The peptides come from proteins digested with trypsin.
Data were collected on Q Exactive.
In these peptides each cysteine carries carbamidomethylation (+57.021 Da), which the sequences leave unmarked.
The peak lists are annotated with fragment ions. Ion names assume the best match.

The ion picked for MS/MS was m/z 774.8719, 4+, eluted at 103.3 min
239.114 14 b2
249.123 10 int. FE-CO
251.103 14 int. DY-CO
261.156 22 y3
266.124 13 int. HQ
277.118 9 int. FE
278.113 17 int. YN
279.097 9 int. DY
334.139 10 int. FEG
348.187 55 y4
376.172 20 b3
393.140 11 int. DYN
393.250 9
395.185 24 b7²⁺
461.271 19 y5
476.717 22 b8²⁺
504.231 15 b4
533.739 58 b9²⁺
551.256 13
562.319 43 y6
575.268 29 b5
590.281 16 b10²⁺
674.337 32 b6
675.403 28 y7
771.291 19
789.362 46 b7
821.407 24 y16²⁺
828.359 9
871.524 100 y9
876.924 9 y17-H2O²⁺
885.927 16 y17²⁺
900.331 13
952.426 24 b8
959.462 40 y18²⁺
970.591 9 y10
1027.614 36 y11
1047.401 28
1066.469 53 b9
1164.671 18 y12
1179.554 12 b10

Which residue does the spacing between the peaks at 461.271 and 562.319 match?
Measured gap 101.048 versus residue mass 101.048: a match to threonine (T).

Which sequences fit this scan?
THHQAVDYNIFEGMECHGVPVITISGGK
Match probability: 99%

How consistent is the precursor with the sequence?
Against the calculated m/z of 774.8721, the error is -0.3 ppm.

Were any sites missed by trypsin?
No site was missed.